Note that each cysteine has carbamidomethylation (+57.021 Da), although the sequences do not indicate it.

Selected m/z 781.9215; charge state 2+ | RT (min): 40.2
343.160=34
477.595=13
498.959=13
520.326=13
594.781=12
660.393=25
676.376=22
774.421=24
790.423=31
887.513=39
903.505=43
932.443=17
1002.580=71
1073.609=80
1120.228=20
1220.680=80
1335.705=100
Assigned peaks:
y(6): 676.376
y(7) +N: 790.423
y(8) +I: 903.505
y(9) +V: 1002.580
y(10) +A: 1073.609
y(11) +F: 1220.680
y(12) +D: 1335.705
b(3) +NLD: 343.160
Candidates, best first:
  NLDFAVINP(ox)AFLGR | leaning

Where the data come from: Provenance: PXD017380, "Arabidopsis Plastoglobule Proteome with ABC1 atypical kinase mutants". Biological source: Arabidopsis thaliana. Conditions of this sample: strain: Col-0; time: 2.5 weeks growth; medium: soil, 16 hour photoperiod. enzyme=trypsin. Note that the instrument was Q Exactive.